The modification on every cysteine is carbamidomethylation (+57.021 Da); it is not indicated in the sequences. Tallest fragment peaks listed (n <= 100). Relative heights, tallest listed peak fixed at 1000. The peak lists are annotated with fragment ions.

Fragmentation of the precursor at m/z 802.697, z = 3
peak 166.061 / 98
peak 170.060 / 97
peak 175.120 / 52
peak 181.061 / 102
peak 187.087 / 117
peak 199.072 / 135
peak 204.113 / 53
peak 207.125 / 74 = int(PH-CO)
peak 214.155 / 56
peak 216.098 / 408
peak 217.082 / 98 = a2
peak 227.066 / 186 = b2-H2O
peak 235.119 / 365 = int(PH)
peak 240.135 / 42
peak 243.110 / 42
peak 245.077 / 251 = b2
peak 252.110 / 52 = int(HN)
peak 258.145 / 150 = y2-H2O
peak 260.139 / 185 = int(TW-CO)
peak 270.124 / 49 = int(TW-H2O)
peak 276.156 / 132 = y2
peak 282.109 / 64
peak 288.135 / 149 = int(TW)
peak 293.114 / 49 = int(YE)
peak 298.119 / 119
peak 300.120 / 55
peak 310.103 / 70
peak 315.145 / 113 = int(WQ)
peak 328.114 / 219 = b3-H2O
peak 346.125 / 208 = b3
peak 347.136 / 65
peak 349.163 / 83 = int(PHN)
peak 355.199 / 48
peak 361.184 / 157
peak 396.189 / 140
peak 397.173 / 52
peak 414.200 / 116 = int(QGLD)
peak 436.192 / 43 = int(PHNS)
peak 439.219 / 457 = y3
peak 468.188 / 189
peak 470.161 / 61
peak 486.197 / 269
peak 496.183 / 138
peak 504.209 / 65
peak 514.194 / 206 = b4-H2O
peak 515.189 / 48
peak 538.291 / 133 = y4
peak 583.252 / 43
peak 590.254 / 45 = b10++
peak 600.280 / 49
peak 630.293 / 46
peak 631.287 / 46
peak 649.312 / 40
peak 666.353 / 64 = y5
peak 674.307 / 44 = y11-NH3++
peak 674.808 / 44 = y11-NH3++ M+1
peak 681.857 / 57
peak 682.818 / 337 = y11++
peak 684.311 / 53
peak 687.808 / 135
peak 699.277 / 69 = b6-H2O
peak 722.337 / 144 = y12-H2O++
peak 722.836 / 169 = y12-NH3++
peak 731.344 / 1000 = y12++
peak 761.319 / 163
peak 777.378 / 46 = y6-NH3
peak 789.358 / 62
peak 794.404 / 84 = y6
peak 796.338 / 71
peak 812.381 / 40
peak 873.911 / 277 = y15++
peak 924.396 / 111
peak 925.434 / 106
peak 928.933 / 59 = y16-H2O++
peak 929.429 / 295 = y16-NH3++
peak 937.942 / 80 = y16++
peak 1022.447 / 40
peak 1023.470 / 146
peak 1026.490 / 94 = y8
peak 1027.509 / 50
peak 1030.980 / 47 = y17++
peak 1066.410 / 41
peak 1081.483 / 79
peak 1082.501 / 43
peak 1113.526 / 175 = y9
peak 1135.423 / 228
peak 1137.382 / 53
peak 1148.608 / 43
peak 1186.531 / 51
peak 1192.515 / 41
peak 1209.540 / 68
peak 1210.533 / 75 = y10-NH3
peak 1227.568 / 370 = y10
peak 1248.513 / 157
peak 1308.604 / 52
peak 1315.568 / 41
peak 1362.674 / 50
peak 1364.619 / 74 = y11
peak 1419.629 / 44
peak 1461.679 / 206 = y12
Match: EDTWQGLDPHNSTMQQVYEK 99%
Chemical formula: C103H152N28O37S; Monoisotopic mass: 2405.0594 Da; Matched intensity: 59%; Backbone bonds with an ion: 14 of 19; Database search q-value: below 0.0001; Measured neutral mass: 2405.069 Da; Residues whose order the peaks leave open: E1-D2, G6-D8, T13-M14, E19-K20

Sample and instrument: Proteolytic enzyme: trypsin. Fragmented using HCD.